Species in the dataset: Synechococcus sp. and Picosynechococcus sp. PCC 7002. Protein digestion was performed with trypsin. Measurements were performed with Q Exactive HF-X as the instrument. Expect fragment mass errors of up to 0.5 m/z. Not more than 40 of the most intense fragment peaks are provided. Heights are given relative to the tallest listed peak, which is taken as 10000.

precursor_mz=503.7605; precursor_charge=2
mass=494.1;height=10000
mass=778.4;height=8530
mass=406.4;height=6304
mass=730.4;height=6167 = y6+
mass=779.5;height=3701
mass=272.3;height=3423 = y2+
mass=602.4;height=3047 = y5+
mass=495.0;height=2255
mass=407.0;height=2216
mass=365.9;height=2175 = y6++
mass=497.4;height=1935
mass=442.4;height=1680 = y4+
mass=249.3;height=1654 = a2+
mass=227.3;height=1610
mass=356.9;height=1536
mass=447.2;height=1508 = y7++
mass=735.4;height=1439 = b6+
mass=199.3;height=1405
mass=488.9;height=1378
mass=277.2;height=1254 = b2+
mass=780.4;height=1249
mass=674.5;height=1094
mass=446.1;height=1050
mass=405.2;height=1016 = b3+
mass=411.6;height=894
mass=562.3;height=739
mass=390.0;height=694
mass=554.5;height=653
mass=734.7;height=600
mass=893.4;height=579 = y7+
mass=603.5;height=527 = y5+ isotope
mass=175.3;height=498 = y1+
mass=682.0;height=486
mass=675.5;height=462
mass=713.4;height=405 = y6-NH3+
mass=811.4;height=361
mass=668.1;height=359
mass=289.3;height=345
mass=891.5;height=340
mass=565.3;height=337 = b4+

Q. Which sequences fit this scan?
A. {"IYQC(cam)GLPR": 0.99}

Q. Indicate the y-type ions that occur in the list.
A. y1, y2, y4, y5, y6 and y7.

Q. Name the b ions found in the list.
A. b2, b3, b4 and b6.